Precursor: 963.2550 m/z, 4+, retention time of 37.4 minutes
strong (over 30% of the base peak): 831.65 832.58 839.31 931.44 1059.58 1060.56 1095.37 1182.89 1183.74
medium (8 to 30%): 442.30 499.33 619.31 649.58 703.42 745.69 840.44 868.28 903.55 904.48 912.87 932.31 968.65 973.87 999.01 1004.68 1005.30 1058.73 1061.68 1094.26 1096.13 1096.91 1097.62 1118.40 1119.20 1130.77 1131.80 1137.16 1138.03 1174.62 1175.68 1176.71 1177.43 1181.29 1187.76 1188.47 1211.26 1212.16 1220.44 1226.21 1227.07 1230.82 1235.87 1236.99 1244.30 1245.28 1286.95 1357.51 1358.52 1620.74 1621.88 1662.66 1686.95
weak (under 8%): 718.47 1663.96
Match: (itraq8)-HGGPADEERHVGDLGNVAAGK(itraq8)DGVANVSIEDR - 0.90
PTMs: an iTRAQ 8-plex tag on the N-terminus and an iTRAQ 8-plex tag on K21 | Molecular formula: C147[13C]14H261N51[15N]2O56 | Calculated mass: 3848.9615 Da | Bonds covered: 18 of 31 | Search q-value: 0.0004 | Measured neutral mass: 3848.991 Da | Residues the ladder does not order: G3-D6, R9-H10, G12-D13, L14-N16, V17-A18, G20-K21, G23-V24, A25-N26, S28-E30
Ion assignments:
442.30  b1
499.33  b2
619.31  y5
649.58  b16^3
718.47  y6
745.69  b11^2
831.65  b13^2
839.31  b6
840.44  b6 isotope
868.28  y14^2
903.55  y8
904.48  y8 isotope
931.44  b22^3
968.65  b7
973.87  b16^2
1004.68  y26^3
1058.73  b18^2
1059.58  y10
1060.56  y10 isotope
1094.26  b19^2
1095.37  y19^2
1097.62  b8
1137.16  y31^3
1174.62  y11
1181.29  y21^2
1187.76  b30^3
1226.21  b31^3
1230.82  y22^2
1663.96  y13

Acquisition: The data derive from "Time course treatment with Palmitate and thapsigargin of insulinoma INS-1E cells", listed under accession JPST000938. The sample was prepared from Rattus rattus. Sample conditions: material: INS-1E insulinoma cells; strain: INS-1E. The proteins underwent trypsin digestion. Setup: LTQ Orbitrap Velos, CID. Fragment masses are of low resolution, good to about 0.5 m/z.